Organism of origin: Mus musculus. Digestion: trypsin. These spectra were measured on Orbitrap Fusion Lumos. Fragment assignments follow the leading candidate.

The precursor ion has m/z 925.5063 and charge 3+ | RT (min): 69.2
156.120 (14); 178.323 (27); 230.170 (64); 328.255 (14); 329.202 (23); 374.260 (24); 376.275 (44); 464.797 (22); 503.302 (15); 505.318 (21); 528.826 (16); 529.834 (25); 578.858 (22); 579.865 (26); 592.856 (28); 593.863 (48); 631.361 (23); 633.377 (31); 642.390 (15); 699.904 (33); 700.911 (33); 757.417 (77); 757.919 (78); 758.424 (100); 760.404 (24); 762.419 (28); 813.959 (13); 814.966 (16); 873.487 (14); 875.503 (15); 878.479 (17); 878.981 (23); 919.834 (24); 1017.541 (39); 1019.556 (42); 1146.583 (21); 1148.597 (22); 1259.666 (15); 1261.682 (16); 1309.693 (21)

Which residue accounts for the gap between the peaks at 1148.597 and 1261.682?
With a residue mass of 113.084, leucine or isoleucine (L/I) matches the gap of 113.085.

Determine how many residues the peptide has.
Peptide length = 20 residues.

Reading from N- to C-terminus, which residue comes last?
K = lysine.

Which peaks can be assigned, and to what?
y1 at 376.275, y2 at 505.318, y3 at 633.377, y4 at 762.419, y5 at 875.503, y7 at 1019.556, y8 at 1148.597, y9 at 1261.682, cleaved tag at 230.170

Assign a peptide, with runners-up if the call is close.
INVK[TMT6plex]LEQQTDDLEGSLEQEK[TMT6plex] - confident

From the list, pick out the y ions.
y1, y2, y3, y4, y5, y7, y8 and y9.

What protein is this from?
Myosin, heavy polypeptide 13, skeletal muscle (Myh13, B1AR69), residues 1027 to 1046.